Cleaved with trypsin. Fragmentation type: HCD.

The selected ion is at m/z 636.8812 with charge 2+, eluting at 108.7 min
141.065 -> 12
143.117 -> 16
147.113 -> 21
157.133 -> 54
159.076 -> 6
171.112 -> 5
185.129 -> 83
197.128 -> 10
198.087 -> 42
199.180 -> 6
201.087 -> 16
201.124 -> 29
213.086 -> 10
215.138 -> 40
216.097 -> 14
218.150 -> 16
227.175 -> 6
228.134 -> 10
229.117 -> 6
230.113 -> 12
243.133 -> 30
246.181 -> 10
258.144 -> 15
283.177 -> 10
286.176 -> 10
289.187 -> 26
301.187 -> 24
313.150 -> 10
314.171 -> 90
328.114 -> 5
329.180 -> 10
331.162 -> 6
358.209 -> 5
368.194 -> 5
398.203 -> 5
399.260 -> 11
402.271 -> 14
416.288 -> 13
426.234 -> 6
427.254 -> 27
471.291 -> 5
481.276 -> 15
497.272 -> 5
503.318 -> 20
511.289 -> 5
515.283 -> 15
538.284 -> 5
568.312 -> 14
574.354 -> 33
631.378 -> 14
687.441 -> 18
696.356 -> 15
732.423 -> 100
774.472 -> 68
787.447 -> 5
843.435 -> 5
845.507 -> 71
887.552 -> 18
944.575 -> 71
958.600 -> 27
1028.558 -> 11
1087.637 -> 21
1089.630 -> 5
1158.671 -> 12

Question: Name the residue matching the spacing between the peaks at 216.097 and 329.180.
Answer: Measured gap 113.083 versus residue mass 113.084: a match to leucine or isoleucine (L/I).

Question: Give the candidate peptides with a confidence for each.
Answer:
#1 GTGLGLSISAGIVK: 98%

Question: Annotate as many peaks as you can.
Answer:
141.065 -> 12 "b2-H2O"
143.117 -> 16 "?"
147.113 -> 21 "y1"
157.133 -> 54 "?"
159.076 -> 6 "b2"
171.112 -> 5 "?"
185.129 -> 83 "?"
197.128 -> 10 "?"
198.087 -> 42 "b3-H2O"
199.180 -> 6 "?"
201.087 -> 16 "?"
201.124 -> 29 "?"
213.086 -> 10 "?"
215.138 -> 40 "?"
216.097 -> 14 "b3"
218.150 -> 16 "?"
227.175 -> 6 "?"
228.134 -> 10 "internal GLG"
229.117 -> 6 "?"
230.113 -> 12 "?"
243.133 -> 30 "?"
246.181 -> 10 "y2"
258.144 -> 15 "internal GLS"
283.177 -> 10 "?"
286.176 -> 10 "?"
289.187 -> 26 "?"
301.187 -> 24 "a4"
313.150 -> 10 "?"
314.171 -> 90 "?"
328.114 -> 5 "?"
329.180 -> 10 "b4"
331.162 -> 6 "?"
358.209 -> 5 "?"
368.194 -> 5 "b5-H2O"
398.203 -> 5 "?"
399.260 -> 11 "y4-NH3"
402.271 -> 14 "?"
416.288 -> 13 "y4"
426.234 -> 6 "?"
427.254 -> 27 "?"
471.291 -> 5 "?"
481.276 -> 15 "b6-H2O"
497.272 -> 5 "?"
503.318 -> 20 "?"
511.289 -> 5 "?"
515.283 -> 15 "?"
538.284 -> 5 "?"
568.312 -> 14 "b7-H2O"
574.354 -> 33 "y6"
631.378 -> 14 "?"
687.441 -> 18 "y7"
696.356 -> 15 "?"
732.423 -> 100 "?"
774.472 -> 68 "y8"
787.447 -> 5 "?"
843.435 -> 5 "?"
845.507 -> 71 "?"
887.552 -> 18 "y9"
944.575 -> 71 "y10"
958.600 -> 27 "?"
1028.558 -> 11 "?"
1087.637 -> 21 "?"
1089.630 -> 5 "?"
1158.671 -> 12 "?"

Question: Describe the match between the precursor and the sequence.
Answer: By calculation the m/z is 636.8797, which means an error of +2.3 ppm.

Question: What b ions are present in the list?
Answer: b2, b3 and b4.

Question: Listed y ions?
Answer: y1, y2, y4, y6, y7, y8, y9 and y10.

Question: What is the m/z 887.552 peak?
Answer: The annotation at m/z 887.552 is y9, which stands for the last 9 residues (LSISAGIVK), charge 1+.